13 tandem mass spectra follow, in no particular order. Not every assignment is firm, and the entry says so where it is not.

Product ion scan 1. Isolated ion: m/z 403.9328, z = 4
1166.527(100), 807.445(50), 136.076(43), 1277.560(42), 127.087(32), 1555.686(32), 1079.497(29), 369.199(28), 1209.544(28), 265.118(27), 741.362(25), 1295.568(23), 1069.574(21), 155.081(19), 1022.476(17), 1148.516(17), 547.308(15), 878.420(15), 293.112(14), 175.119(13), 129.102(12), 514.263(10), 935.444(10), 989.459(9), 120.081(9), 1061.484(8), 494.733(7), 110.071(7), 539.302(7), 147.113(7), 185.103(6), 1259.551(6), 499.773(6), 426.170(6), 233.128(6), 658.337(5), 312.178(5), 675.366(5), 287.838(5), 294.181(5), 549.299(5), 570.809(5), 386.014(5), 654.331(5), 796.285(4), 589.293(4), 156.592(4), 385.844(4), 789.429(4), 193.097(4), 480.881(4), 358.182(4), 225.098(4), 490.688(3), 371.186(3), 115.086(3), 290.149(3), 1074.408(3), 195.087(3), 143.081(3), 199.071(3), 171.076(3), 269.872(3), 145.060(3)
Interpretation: GPYESGSGHSS(+27.99)GLGHR
Estimated confidence: very likely
Error: -0.3 ppm
Protein match: Hornerin (HRNR, Q86YZ3)
Ions assigned:
1166.527(100) (y12), 807.445(50) (none), 136.076(43) (imm. Y), 1277.560(42) (y13-H2O), 127.087(32) (a2), 1555.686(32) (y15), 1079.497(29) (y11), 369.199(28) (y3), 1209.544(28) (none), 265.118(27) (int YE-CO), 741.362(25) (y7), 1295.568(23) (y13), 1069.574(21) (none), 155.081(19) (b2), 1022.476(17) (y10), 1148.516(17) (y12-H2O), 547.308(15) (none), 878.420(15) (y8), 293.112(14) (int YE), 175.119(13) (y1), 129.102(12) (none), 514.263(10) (none), 935.444(10) (y9), 989.459(9) (none), 120.081(9) (none), 1061.484(8) (y11-H2O), 494.733(7) (none), 110.071(7) (imm. H), 539.302(7) (y5), 147.113(7) (none), 185.103(6) (y3 2+), 1259.551(6) (none), 499.773(6) (none), 426.170(6) (none), 233.128(6) (none), 658.337(5) (none), 312.178(5) (y2), 675.366(5) (none), 287.838(5) (none), 294.181(5) (none), 549.299(5) (none), 570.809(5) (none), 386.014(5) (none), 654.331(5) (y6), 796.285(4) (none), 589.293(4) (none), 156.592(4) (y2 2+), 385.844(4) (none), 789.429(4) (none), 193.097(4) (none), 480.881(4) (none), 358.182(4) (none), 225.098(4) (int HS), 490.688(3) (none), 371.186(3) (y7 2+), 115.086(3) (none), 290.149(3) (a3), 1074.408(3) (b11), 195.087(3) (int GH), 143.081(3) (none), 199.071(3) (none), 171.076(3) (none), 269.872(3) (none), 145.060(3) (int SG)

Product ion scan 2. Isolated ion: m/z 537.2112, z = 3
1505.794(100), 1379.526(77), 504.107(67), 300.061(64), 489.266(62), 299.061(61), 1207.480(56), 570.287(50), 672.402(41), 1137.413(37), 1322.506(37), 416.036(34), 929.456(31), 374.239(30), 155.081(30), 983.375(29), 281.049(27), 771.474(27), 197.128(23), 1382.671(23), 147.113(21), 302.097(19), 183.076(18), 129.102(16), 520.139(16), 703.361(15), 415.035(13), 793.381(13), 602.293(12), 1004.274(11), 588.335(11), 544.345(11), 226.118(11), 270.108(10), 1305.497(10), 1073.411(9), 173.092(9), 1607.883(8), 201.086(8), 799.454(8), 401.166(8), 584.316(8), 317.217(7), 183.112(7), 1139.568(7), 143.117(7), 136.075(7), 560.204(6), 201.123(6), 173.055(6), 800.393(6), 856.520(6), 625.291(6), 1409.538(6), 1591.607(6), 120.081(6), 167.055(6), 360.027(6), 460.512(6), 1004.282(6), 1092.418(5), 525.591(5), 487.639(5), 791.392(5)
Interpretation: EASDPQPEDVDGGLK, carrying an iron(III) ion in place of three protons (+52.911 Da) at an undetermined site
Estimated confidence: very likely
Protein match: F-actin-capping protein subunit alpha-1 (Capza1, P47753)
Ions assigned:
1505.794(100) (none), 1379.526(77) (none), 504.107(67) (none), 300.061(64) (none), 489.266(62) (y5), 299.061(61) (none), 1207.480(56) (y11), 570.287(50) (none), 672.402(41) (none), 1137.413(37) (none), 1322.506(37) (y12), 416.036(34) (none), 929.456(31) (none), 374.239(30) (y4), 155.081(30) (none), 983.375(29) (none), 281.049(27) (none), 771.474(27) (none), 197.128(23) (none), 1382.671(23) (none), 147.113(21) (y1), 302.097(19) (none), 183.076(18) (b2-H2O), 129.102(16) (y1-H2O), 520.139(16) (none), 703.361(15) (y7), 415.035(13) (none), 793.381(13) (none), 602.293(12) (none), 1004.274(11) (none), 588.335(11) (y6), 544.345(11) (none), 226.118(11) (none), 270.108(10) (b3-H2O), 1305.497(10) (none), 1073.411(9) (none), 173.092(9) (a2), 1607.883(8) (none), 201.086(8) (b2), 799.454(8) (none), 401.166(8) (none), 584.316(8) (none), 317.217(7) (y3), 183.112(7) (none), 1139.568(7) (none), 143.117(7) (none), 136.075(7) (none), 560.204(6) (none), 201.123(6) (none), 173.055(6) (none), 800.393(6) (none), 856.520(6) (none), 625.291(6) (none), 1409.538(6) (y13), 1591.607(6) (none), 120.081(6) (none), 167.055(6) (none), 360.027(6) (none), 460.512(6) (none), 1004.282(6) (b9-H2O), 1092.418(5) (y10-H2O), 525.591(5) (none), 487.639(5) (none), 791.392(5) (none)

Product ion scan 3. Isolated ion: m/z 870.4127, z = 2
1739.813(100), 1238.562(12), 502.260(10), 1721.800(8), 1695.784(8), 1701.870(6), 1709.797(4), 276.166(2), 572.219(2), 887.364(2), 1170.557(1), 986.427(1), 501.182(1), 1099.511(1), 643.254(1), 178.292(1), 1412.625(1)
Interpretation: no peptide assigned

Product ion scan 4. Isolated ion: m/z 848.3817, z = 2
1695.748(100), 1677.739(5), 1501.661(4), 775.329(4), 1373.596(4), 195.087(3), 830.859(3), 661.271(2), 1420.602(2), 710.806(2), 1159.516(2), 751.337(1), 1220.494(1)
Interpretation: GHQDVEAAQAEYVEK with a sodium ion in place of a proton (+21.982 Da) (unlocalised)
Estimated confidence: toss-up
Ions assigned:
1695.748(100) (prec), 1677.739(5) (none), 1501.661(4) (y13), 775.329(4) (b14 2+), 1373.596(4) (none), 195.087(3) (b2), 830.859(3) (none), 661.271(2) (b12 2+), 1420.602(2) (b13), 710.806(2) (b13 2+), 1159.516(2) (y10), 751.337(1) (y13 2+), 1220.494(1) (none)

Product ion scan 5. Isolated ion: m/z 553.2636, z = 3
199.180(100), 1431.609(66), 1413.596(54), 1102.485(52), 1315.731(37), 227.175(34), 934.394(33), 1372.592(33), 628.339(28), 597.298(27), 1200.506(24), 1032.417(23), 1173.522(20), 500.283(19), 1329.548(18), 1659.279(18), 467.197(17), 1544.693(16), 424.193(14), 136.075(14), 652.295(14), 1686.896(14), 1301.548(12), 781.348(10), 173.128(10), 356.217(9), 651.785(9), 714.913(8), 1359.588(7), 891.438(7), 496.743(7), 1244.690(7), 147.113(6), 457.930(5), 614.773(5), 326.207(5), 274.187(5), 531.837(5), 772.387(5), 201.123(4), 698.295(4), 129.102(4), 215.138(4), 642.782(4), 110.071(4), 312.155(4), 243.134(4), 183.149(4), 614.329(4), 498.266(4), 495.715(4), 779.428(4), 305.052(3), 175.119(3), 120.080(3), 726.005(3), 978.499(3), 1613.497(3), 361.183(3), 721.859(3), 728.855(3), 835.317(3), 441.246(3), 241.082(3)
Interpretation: none found

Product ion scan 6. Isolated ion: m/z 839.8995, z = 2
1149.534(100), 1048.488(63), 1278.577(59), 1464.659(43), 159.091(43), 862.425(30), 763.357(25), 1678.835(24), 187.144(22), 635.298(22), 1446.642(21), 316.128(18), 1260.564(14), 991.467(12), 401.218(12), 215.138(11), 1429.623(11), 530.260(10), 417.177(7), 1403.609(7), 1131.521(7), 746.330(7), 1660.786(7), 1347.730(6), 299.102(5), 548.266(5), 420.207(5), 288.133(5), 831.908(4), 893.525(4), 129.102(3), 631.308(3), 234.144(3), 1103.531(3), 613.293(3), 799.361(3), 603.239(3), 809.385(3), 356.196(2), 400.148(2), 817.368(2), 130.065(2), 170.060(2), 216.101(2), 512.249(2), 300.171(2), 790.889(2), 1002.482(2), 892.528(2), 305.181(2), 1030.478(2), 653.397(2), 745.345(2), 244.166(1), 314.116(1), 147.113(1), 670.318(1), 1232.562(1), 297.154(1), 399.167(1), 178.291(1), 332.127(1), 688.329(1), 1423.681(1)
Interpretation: TLWETGEVQSQS(+27.99)ASK
Estimated confidence: very likely
Error: -0.1 ppm
Protein match: Lymphocyte-specific protein 1 (Lsp1, P19973)
Ions assigned:
1149.534(100) (y11), 1048.488(63) (y10), 1278.577(59) (y12), 1464.659(43) (y13), 159.091(43) (imm. W), 862.425(30) (y8), 763.357(25) (y7), 1678.835(24) (none), 187.144(22) (a2), 635.298(22) (y6), 1446.642(21) (y13-H2O), 316.128(18) (int WE), 1260.564(14) (y12-H2O), 991.467(12) (y9), 401.218(12) (b3), 215.138(11) (b2), 1429.623(11) (none), 530.260(10) (b4), 417.177(7) (int WET), 1403.609(7) (none), 1131.521(7) (b10), 746.330(7) (y7-NH3), 1660.786(7) (none), 1347.730(6) (none), 299.102(5) (none), 548.266(5) (y5), 420.207(5) (y4), 288.133(5) (int WE-CO), 831.908(4) (none), 893.525(4) (none), 129.102(3) (y1-H2O), 631.308(3) (b5), 234.144(3) (y2), 1103.531(3) (a10), 613.293(3) (b5-H2O), 799.361(3) (b7-H2O), 603.239(3) (none), 809.385(3) (none), 356.196(2) (none), 400.148(2) (none), 817.368(2) (b7), 130.065(2) (none), 170.060(2) (none), 216.101(2) (none), 512.249(2) (b4-H2O), 300.171(2) (int LW), 790.889(2) (none), 1002.482(2) (none), 892.528(2) (none), 305.181(2) (y3), 1030.478(2) (y10-H2O), 653.397(2) (none), 745.345(2) (y7-H2O), 244.166(1) (none), 314.116(1) (none), 147.113(1) (y1), 670.318(1) (b6-H2O), 1232.562(1) (none), 297.154(1) (none), 399.167(1) (int WET-H2O), 178.291(1) (none), 332.127(1) (none), 688.329(1) (b6), 1423.681(1) (none)

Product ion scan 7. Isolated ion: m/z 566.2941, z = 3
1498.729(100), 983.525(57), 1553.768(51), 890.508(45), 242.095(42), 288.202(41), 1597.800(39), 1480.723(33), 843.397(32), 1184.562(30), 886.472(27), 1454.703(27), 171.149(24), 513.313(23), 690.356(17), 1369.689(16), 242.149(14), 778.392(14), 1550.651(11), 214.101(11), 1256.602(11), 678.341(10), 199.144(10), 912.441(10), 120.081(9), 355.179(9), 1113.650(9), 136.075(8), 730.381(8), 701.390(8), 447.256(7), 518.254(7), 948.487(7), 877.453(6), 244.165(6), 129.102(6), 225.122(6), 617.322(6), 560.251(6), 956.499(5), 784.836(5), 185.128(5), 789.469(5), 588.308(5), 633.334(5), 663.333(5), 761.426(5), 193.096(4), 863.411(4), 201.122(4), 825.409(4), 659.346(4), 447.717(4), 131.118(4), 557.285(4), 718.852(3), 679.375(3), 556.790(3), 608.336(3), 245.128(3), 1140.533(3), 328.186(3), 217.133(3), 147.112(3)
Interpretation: no peptide assigned

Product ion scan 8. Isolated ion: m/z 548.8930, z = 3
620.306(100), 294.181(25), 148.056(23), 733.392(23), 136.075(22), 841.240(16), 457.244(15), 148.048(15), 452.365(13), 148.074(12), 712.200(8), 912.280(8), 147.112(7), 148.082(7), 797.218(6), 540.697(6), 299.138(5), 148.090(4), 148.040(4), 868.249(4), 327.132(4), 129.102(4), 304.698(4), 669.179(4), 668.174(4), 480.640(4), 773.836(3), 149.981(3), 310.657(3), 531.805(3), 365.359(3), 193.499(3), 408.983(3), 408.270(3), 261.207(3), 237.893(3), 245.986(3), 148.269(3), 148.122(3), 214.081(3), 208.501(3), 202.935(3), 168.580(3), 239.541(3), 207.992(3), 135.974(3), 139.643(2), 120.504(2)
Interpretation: DTDIVDEAIYYFK plus an iron(III) ion in place of three protons (+52.911 Da), site not determined
Estimated confidence: very likely
Protein match: Actin-related protein 2/3 complex subunit 3 (Arpc3, Q9JM76)
Ions assigned:
620.306(100) (y4), 294.181(25) (y2), 148.056(23) (none), 733.392(23) (y5), 136.075(22) (imm. Y), 841.240(16) (b7), 457.244(15) (y3), 148.048(15) (none), 452.365(13) (none), 148.074(12) (none), 712.200(8) (b6), 912.280(8) (b8), 147.112(7) (y1), 148.082(7) (none), 797.218(6) (none), 540.697(6) (none), 299.138(5) (int YY-CO), 148.090(4) (none), 148.040(4) (none), 868.249(4) (none), 327.132(4) (int YY), 129.102(4) (y1-H2O), 304.698(4) (none), 669.179(4) (none), 668.174(4) (none), 480.640(4) (none), 773.836(3) (none), 149.981(3) (none), 310.657(3) (y4 2+), 531.805(3) (none), 365.359(3) (none), 193.499(3) (none), 408.983(3) (none), 408.270(3) (none), 261.207(3) (none), 237.893(3) (none), 245.986(3) (none), 148.269(3) (none), 148.122(3) (none), 214.081(3) (none), 208.501(3) (none), 202.935(3) (none), 168.580(3) (none), 239.541(3) (none), 207.992(3) (none), 135.974(3) (none), 139.643(2) (none), 120.504(2) (none)

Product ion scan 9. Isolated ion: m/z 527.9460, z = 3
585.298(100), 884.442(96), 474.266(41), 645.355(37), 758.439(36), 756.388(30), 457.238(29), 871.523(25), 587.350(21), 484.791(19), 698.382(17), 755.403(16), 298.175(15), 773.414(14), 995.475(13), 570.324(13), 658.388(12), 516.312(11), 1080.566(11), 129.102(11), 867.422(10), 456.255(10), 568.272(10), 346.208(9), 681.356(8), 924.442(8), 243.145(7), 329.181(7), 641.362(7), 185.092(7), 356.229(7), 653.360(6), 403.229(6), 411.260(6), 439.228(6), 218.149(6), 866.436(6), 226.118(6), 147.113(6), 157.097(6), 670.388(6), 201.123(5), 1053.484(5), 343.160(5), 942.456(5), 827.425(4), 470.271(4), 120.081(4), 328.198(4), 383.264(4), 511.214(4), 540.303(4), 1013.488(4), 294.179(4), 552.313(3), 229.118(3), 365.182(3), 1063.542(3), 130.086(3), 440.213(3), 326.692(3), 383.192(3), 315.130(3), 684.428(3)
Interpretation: NKLNDLED(-18.01)ALQQAK
Estimated confidence: likely
Close rivals: NKLNDLE(-18.01)DALQQAK (long shot)
The site of the modification is ambiguous.
Protein match: Keratin, type II cytoskeletal 1 (KRT1, P04264)
Ions assigned (best match):
585.298(100) (b5), 884.442(96) (y8), 474.266(41) (y4), 645.355(37) (none), 758.439(36) (none), 756.388(30) (none), 457.238(29) (y4-NH3), 871.523(25) (none), 587.350(21) (y5), 484.791(19) (none), 698.382(17) (b6), 755.403(16) (y7), 298.175(15) (none), 773.414(14) (none), 995.475(13) (b9), 570.324(13) (y5-NH3), 658.388(12) (y6), 516.312(11) (none), 1080.566(11) (none), 129.102(11) (y1-H2O), 867.422(10) (y8-NH3), 456.255(10) (y4-H2O), 568.272(10) (b5-NH3), 346.208(9) (y3), 681.356(8) (b6-NH3), 924.442(8) (b8), 243.145(7) (b2), 329.181(7) (y3-NH3), 641.362(7) (y6-NH3), 185.092(7) (none), 356.229(7) (b3), 653.360(6) (none), 403.229(6) (none), 411.260(6) (none), 439.228(6) (none), 218.149(6) (y2), 866.436(6) (y8-H2O), 226.118(6) (b2-NH3), 147.113(6) (y1), 157.097(6) (none), 670.388(6) (a6), 201.123(5) (y2-NH3), 1053.484(5) (none), 343.160(5) (int LND), 942.456(5) (none), 827.425(4) (b7), 470.271(4) (b4), 120.081(4) (none), 328.198(4) (y3-H2O), 383.264(4) (none), 511.214(4) (none), 540.303(4) (none), 1013.488(4) (none), 294.179(4) (y5 2+), 552.313(3) (none), 229.118(3) (int DL), 365.182(3) (none), 1063.542(3) (none), 130.086(3) (y1-NH3), 440.213(3) (none), 326.692(3) (none), 383.192(3) (none), 315.130(3) (none), 684.428(3) (none)

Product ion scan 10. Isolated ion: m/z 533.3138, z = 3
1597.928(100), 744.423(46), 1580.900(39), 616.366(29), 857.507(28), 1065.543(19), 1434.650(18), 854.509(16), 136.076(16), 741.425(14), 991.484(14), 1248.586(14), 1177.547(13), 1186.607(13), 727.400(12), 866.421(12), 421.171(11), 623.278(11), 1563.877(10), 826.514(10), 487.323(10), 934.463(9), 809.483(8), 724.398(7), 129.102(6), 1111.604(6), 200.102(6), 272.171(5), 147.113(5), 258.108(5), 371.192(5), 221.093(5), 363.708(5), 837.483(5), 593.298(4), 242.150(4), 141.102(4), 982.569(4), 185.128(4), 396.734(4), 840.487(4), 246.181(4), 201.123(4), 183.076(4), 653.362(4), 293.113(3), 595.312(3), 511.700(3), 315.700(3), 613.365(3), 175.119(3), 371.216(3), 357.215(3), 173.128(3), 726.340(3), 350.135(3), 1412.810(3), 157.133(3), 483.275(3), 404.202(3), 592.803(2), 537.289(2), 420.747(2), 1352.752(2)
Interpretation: (+57.02)-KKVEAQLQELQVK
Estimated confidence: long shot
Close rivals: KK(+57.02)VEAQLQELQVK (long shot); K(+57.02)KVEAQLQELQVK (long shot); KKVE(+57.02)AQLQELQVK (long shot)
The site of the modification is ambiguous.
Ions assigned (best match):
1597.928(100) (prec), 744.423(46) (y6), 1580.900(39) (none), 616.366(29) (y5), 857.507(28) (y7), 1065.543(19) (none), 1434.650(18) (none), 854.509(16) (b7), 136.076(16) (none), 741.425(14) (b6), 991.484(14) (none), 1248.586(14) (none), 1177.547(13) (none), 1186.607(13) (none), 727.400(12) (y6-NH3), 866.421(12) (none), 421.171(11) (none), 623.278(11) (none), 1563.877(10) (none), 826.514(10) (a7), 487.323(10) (y4), 934.463(9) (none), 809.483(8) (none), 724.398(7) (b6-NH3), 129.102(6) (y1-H2O), 1111.604(6) (b9), 200.102(6) (none), 272.171(5) (none), 147.113(5) (y1), 258.108(5) (none), 371.192(5) (int LQE), 221.093(5) (none), 363.708(5) (y6-H2O 2+), 837.483(5) (b7-NH3), 593.298(4) (none), 242.150(4) (none), 141.102(4) (none), 982.569(4) (b8), 185.128(4) (none), 396.734(4) (none), 840.487(4) (y7-NH3), 246.181(4) (y2), 201.123(4) (none), 183.076(4) (none), 653.362(4) (none), 293.113(3) (none), 595.312(3) (none), 511.700(3) (none), 315.700(3) (none), 613.365(3) (b5), 175.119(3) (none), 371.216(3) (b6 2+), 357.215(3) (y3-NH3), 173.128(3) (none), 726.340(3) (none), 350.135(3) (none), 1412.810(3) (y12), 157.133(3) (none), 483.275(3) (b8-NH3 2+), 404.202(3) (none), 592.803(2) (none), 537.289(2) (none), 420.747(2) (y7-NH3 2+), 1352.752(2) (b11)

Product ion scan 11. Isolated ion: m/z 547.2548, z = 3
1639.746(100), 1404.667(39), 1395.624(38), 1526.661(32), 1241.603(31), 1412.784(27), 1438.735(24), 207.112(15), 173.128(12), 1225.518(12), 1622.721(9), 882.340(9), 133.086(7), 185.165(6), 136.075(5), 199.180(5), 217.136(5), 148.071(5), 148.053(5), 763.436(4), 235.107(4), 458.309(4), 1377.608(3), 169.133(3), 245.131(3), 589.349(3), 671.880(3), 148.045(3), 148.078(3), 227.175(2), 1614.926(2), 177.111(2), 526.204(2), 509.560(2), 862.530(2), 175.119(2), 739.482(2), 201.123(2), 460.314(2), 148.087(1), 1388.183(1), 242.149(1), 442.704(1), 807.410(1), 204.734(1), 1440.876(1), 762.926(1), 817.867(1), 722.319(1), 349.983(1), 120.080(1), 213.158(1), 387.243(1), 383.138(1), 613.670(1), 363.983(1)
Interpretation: IMGIPEDEQMGLLR with a calcium ion in place of two protons (+37.947 Da) (unlocalised)
Estimated confidence: very likely
Protein match: Myosin-9 (Myh9, Q8VDD5)
Ions assigned:
1639.746(100) (prec), 1404.667(39) (none), 1395.624(38) (y12), 1526.661(32) (y13), 1241.603(31) (none), 1412.784(27) (none), 1438.735(24) (none), 207.112(15) (none), 173.128(12) (none), 1225.518(12) (y10), 1622.721(9) (none), 882.340(9) (none), 133.086(7) (none), 185.165(6) (none), 136.075(5) (none), 199.180(5) (none), 217.136(5) (a2), 148.071(5) (none), 148.053(5) (none), 763.436(4) (none), 235.107(4) (none), 458.309(4) (y4), 1377.608(3) (y12-H2O), 169.133(3) (none), 245.131(3) (b2), 589.349(3) (y5), 671.880(3) (none), 148.045(3) (none), 148.078(3) (none), 227.175(2) (none), 1614.926(2) (none), 177.111(2) (none), 526.204(2) (none), 509.560(2) (y13 3+), 862.530(2) (none), 175.119(2) (y1), 739.482(2) (none), 201.123(2) (none), 460.314(2) (none), 148.087(1) (none), 1388.183(1) (none), 242.149(1) (none), 442.704(1) (y7 2+), 807.410(1) (none), 204.734(1) (none), 1440.876(1) (none), 762.926(1) (none), 817.867(1) (none), 722.319(1) (none), 349.983(1) (none), 120.080(1) (none), 213.158(1) (none), 387.243(1) (none), 383.138(1) (none), 613.670(1) (none), 363.983(1) (none)

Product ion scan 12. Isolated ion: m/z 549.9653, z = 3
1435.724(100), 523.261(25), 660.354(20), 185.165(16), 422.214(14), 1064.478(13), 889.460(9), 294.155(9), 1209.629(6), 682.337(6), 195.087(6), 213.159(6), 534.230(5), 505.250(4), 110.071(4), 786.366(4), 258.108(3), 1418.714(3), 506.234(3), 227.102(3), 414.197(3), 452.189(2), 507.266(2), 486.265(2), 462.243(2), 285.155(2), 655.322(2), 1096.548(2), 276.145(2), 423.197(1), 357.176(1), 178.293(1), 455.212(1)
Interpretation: LVPELDTVVPLESSK with a sodium ion in place of a proton (+21.982 Da) (unlocalised)
Estimated confidence: toss-up
Ions assigned:
1435.724(100) (y13), 523.261(25) (none), 660.354(20) (none), 185.165(16) (a2), 422.214(14) (none), 1064.478(13) (none), 889.460(9) (none), 294.155(9) (none), 1209.629(6) (y11), 682.337(6) (y6), 195.087(6) (none), 213.159(6) (b2), 534.230(5) (none), 505.250(4) (none), 110.071(4) (none), 786.366(4) (none), 258.108(3) (none), 1418.714(3) (none), 506.234(3) (none), 227.102(3) (int PE), 414.197(3) (none), 452.189(2) (none), 507.266(2) (none), 486.265(2) (none), 462.243(2) (none), 285.155(2) (none), 655.322(2) (none), 1096.548(2) (y10), 276.145(2) (none), 423.197(1) (none), 357.176(1) (none), 178.293(1) (none), 455.212(1) (int PELD)

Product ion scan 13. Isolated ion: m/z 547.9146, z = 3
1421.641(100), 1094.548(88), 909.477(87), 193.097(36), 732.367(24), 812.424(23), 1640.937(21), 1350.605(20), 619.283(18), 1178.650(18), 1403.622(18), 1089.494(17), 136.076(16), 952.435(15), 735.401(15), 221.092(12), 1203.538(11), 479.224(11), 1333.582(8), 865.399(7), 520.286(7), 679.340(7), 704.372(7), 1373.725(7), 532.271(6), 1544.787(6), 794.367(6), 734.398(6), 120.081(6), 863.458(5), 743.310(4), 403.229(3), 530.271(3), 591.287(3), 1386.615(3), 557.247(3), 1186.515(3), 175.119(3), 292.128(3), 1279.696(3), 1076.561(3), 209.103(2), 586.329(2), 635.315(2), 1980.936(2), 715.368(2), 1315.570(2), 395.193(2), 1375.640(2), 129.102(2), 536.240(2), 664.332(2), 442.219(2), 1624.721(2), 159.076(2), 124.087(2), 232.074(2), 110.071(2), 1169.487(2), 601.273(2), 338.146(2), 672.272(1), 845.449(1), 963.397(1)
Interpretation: GYAFNHSADFET(+27.99)VR
Estimated confidence: very likely
Error: +0.0 ppm
Ions assigned:
1421.641(100) (y12), 1094.548(88) (none), 909.477(87) (none), 193.097(36) (a2), 732.367(24) (none), 812.424(23) (none), 1640.937(21) (none), 1350.605(20) (y11), 619.283(18) (none), 1178.650(18) (none), 1403.622(18) (y12-H2O), 1089.494(17) (y9), 136.076(16) (imm. Y), 952.435(15) (y8), 735.401(15) (none), 221.092(12) (b2), 1203.538(11) (y10), 479.224(11) (none), 1333.582(8) (y11-NH3), 865.399(7) (y7), 520.286(7) (none), 679.340(7) (y5), 704.372(7) (none), 1373.725(7) (none), 532.271(6) (y4), 1544.787(6) (none), 794.367(6) (y6), 734.398(6) (none), 120.081(6) (imm. F), 863.458(5) (none), 743.310(4) (none), 403.229(3) (y3), 530.271(3) (none), 591.287(3) (none), 1386.615(3) (none), 557.247(3) (none), 1186.515(3) (y10-NH3), 175.119(3) (y1), 292.128(3) (b3), 1279.696(3) (none), 1076.561(3) (none), 209.103(2) (none), 586.329(2) (none), 635.315(2) (none), 1980.936(2) (none), 715.368(2) (none), 1315.570(2) (none), 395.193(2) (none), 1375.640(2) (none), 129.102(2) (none), 536.240(2) (y9-H2O 2+), 664.332(2) (none), 442.219(2) (none), 1624.721(2) (none), 159.076(2) (int SA), 124.087(2) (none), 232.074(2) (none), 110.071(2) (imm. H), 1169.487(2) (none), 601.273(2) (none), 338.146(2) (none), 672.272(1) (none), 845.449(1) (none), 963.397(1) (b9)

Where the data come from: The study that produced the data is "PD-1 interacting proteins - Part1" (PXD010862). The biological material was derived from Mus musculus. Protein cleavage by trypsin. The mass spectrometer used for acquisition was Orbitrap Fusion Lumos. The software merged each recognised isotope cluster into one peak at charge 1.